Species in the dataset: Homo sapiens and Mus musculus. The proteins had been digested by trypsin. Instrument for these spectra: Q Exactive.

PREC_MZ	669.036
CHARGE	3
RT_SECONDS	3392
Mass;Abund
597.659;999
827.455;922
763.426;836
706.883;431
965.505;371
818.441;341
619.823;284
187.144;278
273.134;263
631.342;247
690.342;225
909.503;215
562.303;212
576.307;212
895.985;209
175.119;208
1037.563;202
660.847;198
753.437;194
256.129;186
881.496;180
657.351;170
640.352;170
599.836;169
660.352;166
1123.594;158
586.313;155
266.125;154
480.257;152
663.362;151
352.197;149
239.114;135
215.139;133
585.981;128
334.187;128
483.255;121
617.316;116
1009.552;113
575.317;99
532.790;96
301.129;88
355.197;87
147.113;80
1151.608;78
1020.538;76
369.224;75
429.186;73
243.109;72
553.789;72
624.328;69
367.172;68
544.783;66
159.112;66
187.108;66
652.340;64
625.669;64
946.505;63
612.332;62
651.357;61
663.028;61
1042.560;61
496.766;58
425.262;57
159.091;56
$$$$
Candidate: ITHQIVDRPGQQTSVIGR, high
Formula: C85H145N29O27
Calculated monoisotopic mass: 2004.0865 Da
Protein: Pescadillo homolog (PES1, O00541)
Organism: Homo sapiens
Residues whose order the peaks leave open: P9-G17
Peak identities:
  159.11 SV-CO internal
  175.12 y1
  187.11 SV internal
  187.14 a2
  215.14 b2
  239.11 TH internal
  266.13 HQ internal
  334.19 b3-H2O
  352.20 b3
  367.17 THQ internal
  480.26 b4
  597.66 y16^3
  599.84 y11^2
  631.34 y17^3
  657.35 y12^2
  663.03 p-H2O^3
  663.36 p-NH3^3
  706.88 y13^2
  763.43 y14^2
  827.46 y15^2
  895.99 y16^2
  946.51 y17^2
  1042.56 y10